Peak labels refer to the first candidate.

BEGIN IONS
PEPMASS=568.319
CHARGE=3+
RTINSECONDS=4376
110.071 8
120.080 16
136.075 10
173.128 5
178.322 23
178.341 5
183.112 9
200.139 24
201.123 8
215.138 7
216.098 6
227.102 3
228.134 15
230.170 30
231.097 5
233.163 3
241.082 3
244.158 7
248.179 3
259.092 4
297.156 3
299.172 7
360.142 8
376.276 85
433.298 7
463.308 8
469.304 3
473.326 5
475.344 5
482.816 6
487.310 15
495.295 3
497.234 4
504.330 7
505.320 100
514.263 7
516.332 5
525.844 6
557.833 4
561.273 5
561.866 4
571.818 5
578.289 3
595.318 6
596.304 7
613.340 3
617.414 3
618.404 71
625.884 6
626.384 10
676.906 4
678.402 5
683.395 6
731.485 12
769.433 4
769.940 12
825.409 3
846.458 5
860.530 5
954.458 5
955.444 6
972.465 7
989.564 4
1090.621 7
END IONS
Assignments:
376.276,y1 +K[TMT6plex]
505.320,y2 +E
618.404,y3 +L
731.485,y4 +I
860.530,y5 +E
989.564,y6 +E
495.295,y6^2+
1090.621,y7 +T
228.134,b2 +NL
299.172,b3 +A
514.263,b5 +NT
972.465,b9
487.310,y2-18
244.158,y2-18^2+
497.234,b5-17
595.318,b6-18
596.304,b6-17
825.409,b8-18
954.458,b9-18
955.444,b9-17
200.139,a2
173.128,internal TV-28
183.112,internal TV-18
201.123,internal TV
216.098,internal NT
231.097,internal TE
241.082,internal EE-18
259.092,internal EE
360.142,internal TEE
230.170,tag ion
Putative IDs:
1. NLANTVTEEILEK[TMT6plex] (prob. 99%)
Mods: a TMT 6/10/11-plex tag on K13
Formula: C71[13C]4H128N17[15N]O26
Monoisotopic mass: 1701.9352 Da
Backbone bonds with an ion: 10 of 12
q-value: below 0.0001
From protein: Heterogeneous nuclear ribonucleoprotein Q (SYNCRIP, O60506)
Residues: 344-356
Precursor neutral mass: 1701.935 Da

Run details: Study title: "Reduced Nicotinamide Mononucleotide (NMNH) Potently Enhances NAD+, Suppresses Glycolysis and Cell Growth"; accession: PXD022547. The sample derives from Homo sapiens. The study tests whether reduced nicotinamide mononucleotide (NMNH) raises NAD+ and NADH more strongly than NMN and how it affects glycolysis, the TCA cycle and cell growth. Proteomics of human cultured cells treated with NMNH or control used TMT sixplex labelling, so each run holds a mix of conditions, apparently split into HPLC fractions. Sample details: material: cultured cells. Proteolysis was carried out with trypsin. The peptide ions were fragmented by HCD; the mass spectrometer was Orbitrap Fusion Lumos.